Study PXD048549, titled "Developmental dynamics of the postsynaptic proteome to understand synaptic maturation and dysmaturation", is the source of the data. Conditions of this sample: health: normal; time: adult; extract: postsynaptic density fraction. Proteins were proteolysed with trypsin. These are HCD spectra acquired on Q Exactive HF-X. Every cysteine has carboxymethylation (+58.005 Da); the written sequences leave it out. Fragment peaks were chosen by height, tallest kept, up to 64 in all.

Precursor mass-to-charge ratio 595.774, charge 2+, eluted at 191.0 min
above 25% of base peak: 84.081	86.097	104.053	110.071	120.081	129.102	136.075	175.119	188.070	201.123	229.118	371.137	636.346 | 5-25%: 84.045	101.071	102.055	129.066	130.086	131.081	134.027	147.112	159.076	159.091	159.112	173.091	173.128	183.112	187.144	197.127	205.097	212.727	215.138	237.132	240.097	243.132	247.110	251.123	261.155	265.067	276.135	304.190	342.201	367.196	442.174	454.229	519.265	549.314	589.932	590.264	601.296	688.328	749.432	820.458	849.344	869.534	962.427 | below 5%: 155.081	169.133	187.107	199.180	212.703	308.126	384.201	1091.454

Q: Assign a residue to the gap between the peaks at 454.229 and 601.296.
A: Difference 147.067, in line with phenylalanine (F) (residue mass 147.068).

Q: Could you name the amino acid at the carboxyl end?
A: Lysine (K)

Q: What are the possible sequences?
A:
#1 VELCSFSGYK | firm

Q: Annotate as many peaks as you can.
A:
84.045 → Imm-E-H2O
84.081 → Imm-K-NH3
86.097 → Imm-L/I
102.055 → Imm-E
120.081 → Imm-F
129.102 → y1-H2O
130.086 → y1-NH3
136.075 → Imm-Y
147.112 → y1
201.123 → a2
215.138 → int EL-CO
229.118 → b2
243.132 → int EL
308.126 → int SGY
342.201 → b3
367.196 → y3
454.229 → y4
601.296 → y5
688.328 → y6
849.344 → y7
962.427 → y8